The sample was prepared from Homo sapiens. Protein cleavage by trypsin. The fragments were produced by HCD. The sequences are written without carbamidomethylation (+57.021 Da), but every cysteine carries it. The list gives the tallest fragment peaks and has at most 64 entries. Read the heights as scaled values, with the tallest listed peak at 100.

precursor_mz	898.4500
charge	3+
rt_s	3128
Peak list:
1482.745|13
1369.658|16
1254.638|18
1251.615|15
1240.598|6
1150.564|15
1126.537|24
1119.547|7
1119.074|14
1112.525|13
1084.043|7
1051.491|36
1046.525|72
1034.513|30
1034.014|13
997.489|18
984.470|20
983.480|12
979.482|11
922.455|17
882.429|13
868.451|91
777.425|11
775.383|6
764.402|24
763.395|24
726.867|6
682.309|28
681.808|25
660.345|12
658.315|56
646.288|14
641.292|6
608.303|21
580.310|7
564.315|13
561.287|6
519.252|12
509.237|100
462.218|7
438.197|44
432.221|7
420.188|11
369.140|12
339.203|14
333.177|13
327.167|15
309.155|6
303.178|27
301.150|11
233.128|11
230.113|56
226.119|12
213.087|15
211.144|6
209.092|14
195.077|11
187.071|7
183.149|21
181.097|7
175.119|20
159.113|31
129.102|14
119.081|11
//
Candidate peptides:
* EPTQAVVEEQVLDKEEPLPEEQR via the M+1 peak: very likely, 90%
Intensity explained: 53% | Cleavages seen: 12 of 22 | Source protein: Band 4.1-like protein 2 (EPB41L2, O43491) | Measured neutral mass: 2692.328 Da (M+1 peak) | Order not fixed by the main ion series: E1-Q4, A5-V6, V7-V11, P17-L18, P19-E20
Peak labels: y_1 at 175.119; internal PL-CO at 183.149; b_2-H2O at 209.092; internal PL at 211.144; internal TQ at 230.113; internal TQA at 301.150; y_2 at 303.178; internal PTQ-H2O at 309.155; internal PTQ at 327.167; y_3 at 432.221; b_4-H2O at 438.197; b_5-H2O at 509.237; b_6-H2O at 608.303; y_5-NH3 at 641.292; y_5 at 658.315; b_14-NH3++ at 775.383; y_7 at 868.451; y_8-H2O at 979.482; y_8 at 997.489; y_17++ at 1034.014; y_17++ iso1 at 1034.513; y_19++ at 1119.074; y_9 at 1126.537; y_10 at 1254.638; y_11 at 1369.658; y_12 at 1482.745